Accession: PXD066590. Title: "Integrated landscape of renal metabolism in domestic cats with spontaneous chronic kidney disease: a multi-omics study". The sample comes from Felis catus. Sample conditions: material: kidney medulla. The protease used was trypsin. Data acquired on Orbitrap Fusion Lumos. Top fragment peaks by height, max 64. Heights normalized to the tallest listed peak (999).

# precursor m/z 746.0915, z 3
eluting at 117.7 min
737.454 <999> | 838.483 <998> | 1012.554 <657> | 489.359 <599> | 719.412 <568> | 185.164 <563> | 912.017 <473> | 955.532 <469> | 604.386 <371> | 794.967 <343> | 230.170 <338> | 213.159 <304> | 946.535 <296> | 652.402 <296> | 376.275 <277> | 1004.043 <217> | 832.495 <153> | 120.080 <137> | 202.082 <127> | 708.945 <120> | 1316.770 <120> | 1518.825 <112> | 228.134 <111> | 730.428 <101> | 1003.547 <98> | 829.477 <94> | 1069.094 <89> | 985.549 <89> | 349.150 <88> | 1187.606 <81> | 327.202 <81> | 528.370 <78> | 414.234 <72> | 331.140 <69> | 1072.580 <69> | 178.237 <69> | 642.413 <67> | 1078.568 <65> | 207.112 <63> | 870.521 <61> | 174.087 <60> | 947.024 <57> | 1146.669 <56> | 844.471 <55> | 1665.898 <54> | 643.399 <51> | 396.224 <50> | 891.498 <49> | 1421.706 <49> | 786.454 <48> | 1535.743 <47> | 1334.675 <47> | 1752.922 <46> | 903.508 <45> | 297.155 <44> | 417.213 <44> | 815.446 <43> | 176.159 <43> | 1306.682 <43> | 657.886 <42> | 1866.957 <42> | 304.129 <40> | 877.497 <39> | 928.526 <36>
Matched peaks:
- imm F, 120.080
- internal NS-CO, 174.087
- a2+, 185.164
- internal NS, 202.082
- b2+, 213.159
- internal LN, 228.134
- cleaved tag, 230.170
- b3+, 327.202
- internal NSF-H2O, 331.140
- internal NSF, 349.150
- y1+, 376.275
- b4-H2O+, 396.224
- b4+, 414.234
- y2+, 489.359
- internal GLK(+229.16), 528.370
- y3+, 604.386
- internal GLK(+229.16)N, 642.413
- y7-H2O++, 643.399
- y7++, 652.402
- y8++, 708.945
- y4+, 719.412
- y9++, 737.454
- y10-NH3++, 786.454
- y10++, 794.967
- y11-H2O++, 829.477
- y5+, 832.495
- y11++, 838.483
- y12-NH3++, 903.508
- y12++, 912.017
- y6-H2O+, 928.526
- y6+, 946.535
- y13-NH3++, 947.024
- y13++, 955.532
- y14-H2O++, 1003.547
- y14-NH3++, 1004.043
- y14++, 1012.554
- y15++, 1069.094
Match: VLNSFSDGLK(+229.16)NIDDLK(+229.16), very high, 99%
Modified residues: a TMT 6/10/11-plex tag on K10 and a TMT 6/10/11-plex tag on K16; Molecular formula: C94[13C]8H168N22[15N]2O31; Theoretical neutral mass: 2235.2516 Da; Error: +0.5 ppm; Cleavages seen: 15 of 15; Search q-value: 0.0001; Order taken from the database: none